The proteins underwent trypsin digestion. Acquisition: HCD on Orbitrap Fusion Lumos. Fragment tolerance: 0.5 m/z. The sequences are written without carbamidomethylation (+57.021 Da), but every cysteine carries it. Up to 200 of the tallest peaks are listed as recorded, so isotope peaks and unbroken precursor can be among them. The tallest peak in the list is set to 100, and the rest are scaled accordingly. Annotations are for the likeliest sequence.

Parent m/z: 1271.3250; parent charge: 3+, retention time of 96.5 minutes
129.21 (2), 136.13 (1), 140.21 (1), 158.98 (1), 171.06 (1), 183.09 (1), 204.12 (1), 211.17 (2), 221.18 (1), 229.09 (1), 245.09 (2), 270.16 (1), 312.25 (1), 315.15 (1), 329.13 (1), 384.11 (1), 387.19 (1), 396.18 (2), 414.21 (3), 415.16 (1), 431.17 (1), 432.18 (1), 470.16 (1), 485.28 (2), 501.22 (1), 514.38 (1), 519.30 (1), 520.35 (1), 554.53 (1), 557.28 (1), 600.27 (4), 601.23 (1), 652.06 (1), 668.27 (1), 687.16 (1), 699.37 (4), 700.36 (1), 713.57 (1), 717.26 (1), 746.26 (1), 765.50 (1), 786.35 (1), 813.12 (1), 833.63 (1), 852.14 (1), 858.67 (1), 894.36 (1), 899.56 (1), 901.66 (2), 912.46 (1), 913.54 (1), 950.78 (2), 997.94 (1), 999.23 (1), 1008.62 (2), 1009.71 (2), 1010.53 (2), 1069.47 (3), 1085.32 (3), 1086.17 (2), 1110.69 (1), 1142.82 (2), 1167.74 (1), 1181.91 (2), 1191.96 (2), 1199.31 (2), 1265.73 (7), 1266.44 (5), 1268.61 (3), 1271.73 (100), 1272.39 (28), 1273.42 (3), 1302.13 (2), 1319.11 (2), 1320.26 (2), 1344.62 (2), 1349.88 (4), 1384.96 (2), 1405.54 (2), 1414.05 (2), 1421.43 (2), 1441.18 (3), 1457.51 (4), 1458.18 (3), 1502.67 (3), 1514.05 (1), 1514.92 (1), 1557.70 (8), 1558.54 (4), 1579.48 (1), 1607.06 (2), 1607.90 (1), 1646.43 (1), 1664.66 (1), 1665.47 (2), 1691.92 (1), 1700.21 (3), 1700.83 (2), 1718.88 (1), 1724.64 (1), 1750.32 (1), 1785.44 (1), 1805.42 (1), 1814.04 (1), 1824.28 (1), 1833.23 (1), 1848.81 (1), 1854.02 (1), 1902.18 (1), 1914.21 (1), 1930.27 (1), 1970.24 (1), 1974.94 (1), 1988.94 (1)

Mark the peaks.
129.21 → y1-H2O
136.13 → imm Y
158.98 → a2
229.09 → y2-NH3
315.15 → b3
396.18 → b4-H2O
414.21 → b4
415.16 → b4 isotope
485.28 → b5
501.22 → y5-H2O
519.30 → y5
600.27 → b6
601.23 → b6 isotope
699.37 → b7
700.36 → b7 isotope
746.26 → y7
765.50 → b15++
786.35 → b8
899.56 → b9
950.78 → y18++
1009.71 → y29+++
1069.47 → b21++
1085.32 → y21++
1265.73 → p-H2O+++
1414.05 → y27++
1441.18 → b28++
1457.51 → y28++
1514.05 → y29++
1557.70 → y30++
1607.06 → y31++
1664.66 → y32++
1700.21 → y33++
1805.42 → y35-NH3++
1814.04 → b18
1824.28 → b36-H2O++
1833.23 → b36++

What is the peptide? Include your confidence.
ADKVADVSISEVTTLLGNVHSPVVEGYVGENISGEVK (0.99)

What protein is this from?
Microtubule-associated protein 2 (Map2, P20357), residues 375 to 411.